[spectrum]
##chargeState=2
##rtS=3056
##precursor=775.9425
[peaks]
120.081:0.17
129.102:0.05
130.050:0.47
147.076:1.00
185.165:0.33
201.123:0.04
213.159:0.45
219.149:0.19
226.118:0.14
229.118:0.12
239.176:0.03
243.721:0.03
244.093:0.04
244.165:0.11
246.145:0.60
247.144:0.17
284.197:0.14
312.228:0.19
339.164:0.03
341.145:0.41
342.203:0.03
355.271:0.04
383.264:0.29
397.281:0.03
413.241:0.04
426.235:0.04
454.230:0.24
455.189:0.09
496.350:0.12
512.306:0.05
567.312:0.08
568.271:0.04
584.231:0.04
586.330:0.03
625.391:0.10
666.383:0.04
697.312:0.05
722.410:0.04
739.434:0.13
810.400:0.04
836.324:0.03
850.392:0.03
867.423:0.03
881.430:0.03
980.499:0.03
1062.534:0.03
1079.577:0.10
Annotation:
y1: 147.076
y2: 246.145
b2: 213.159
b3: 312.228
b4: 383.264
b5: 496.350
b6: 625.391
b7: 739.434
b10: 1079.577
y1-NH3: 130.050
y2-NH3: 229.118
y3-NH3: 342.203
b7-NH3: 722.410
a2: 185.165
a4: 355.271
int. PQ: 226.118
int. EN: 244.093
int. IVA: 284.197
int. ENP: 341.145
int. IVAI: 397.281
int. VAIE: 413.241
int. IENP: 454.230
int. NPQD: 455.189
int. PQDII: 567.312
int. PQDIIV: 666.383
Proposed sequence: VIVAIENPQDIIVQ (prob. 99%)
Modifications: none | Formula: C70H119N17O22 | Theoretical neutral mass: 1549.8716 Da | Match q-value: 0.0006 | Neutral mass: 1549.870 Da | Peptide ends: one end was not made by the enzyme | Order not shown by the fragments: V1-I2, P8-D10

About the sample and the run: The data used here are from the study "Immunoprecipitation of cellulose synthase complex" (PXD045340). The specimen is from Arabidopsis thaliana. Sample details: material: seedlings; genotype: expressing LTi6b-GFP; treatment: control bait LTi6b-GFP; time: 10 days old; extract: GFP-Trap immunoprecipitation, on-bead trypsin digest. Protein digestion was performed with trypsin. Mass spectrometer Q Exactive, fragmentation HCD.